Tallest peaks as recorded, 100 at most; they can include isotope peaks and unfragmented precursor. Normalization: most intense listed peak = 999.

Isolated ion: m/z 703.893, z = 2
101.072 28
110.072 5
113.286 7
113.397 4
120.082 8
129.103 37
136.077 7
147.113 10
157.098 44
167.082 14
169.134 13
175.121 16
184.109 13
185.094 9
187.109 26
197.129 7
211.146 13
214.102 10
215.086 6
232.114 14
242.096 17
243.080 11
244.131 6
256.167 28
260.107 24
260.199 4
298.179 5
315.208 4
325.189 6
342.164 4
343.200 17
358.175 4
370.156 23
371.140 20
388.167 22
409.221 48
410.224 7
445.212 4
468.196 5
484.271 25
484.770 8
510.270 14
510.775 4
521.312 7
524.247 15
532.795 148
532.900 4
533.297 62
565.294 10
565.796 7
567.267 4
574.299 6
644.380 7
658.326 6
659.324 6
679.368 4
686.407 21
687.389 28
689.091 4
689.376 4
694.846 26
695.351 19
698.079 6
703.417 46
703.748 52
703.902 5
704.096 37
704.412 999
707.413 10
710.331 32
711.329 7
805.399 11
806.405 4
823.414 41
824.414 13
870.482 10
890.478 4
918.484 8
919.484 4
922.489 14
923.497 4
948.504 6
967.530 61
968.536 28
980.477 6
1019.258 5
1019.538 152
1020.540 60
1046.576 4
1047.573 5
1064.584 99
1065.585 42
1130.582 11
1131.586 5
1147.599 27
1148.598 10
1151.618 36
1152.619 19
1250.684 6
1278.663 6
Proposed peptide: GVVSPPYSVNFLK (0.99)
Share of listed intensity explained: 27%; Cleavages seen: 9 of 12; Protein: Methylthioribose-1-phosphate isomerase (mtnA, A0A8S0X6P2); Residues: 328-340; Neutral mass: 1405.771 Da; Order taken from the database: G1-V2, S8-V9, N10-F11
Peak annotations: y1 at 147.11; y2 at 260.20; y4 at 521.31; y6 at 707.41; y7 at 870.48; y8 at 967.53; y8(2+) at 484.27; y9 at 1064.58; y9(2+) at 532.80; y10 at 1151.62; y11 at 1250.68; b2 at 157.10; b3 at 256.17; b4 at 343.20; y9-H2O at 1046.58; b4-H2O at 325.19; a2 at 129.10; internal SP-H2O at 167.08; internal SP at 185.09; internal VS at 187.11; internal SPPY at 445.21; internal PPYSVN at 658.33; Imm-F at 120.08; Imm-Y at 136.08; y8(2+) isotope at 484.77; y9(2+) isotope at 533.30; y8 isotope at 968.54; y9-H2O isotope at 1047.57; y9 isotope at 1065.59; y10 isotope at 1152.62
Probable co-eluting peptide: QMQPVLWDYRA (2+, m/z 703.85): b2 at 260.11; b3 at 388.17; y3 at 409.22; y4 at 524.25; y5 at 710.33; y6 at 823.41; y7 at 922.49; y8 at 1019.54; y9 at 1147.60

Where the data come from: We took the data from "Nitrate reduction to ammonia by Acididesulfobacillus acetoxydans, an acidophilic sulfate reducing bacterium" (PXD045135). The sample was obtained from Acididesulfobacillus acetoxydans. Digestion protease: trypsin. MS2 spectra: HCD, acquired on Orbitrap Exploris 480.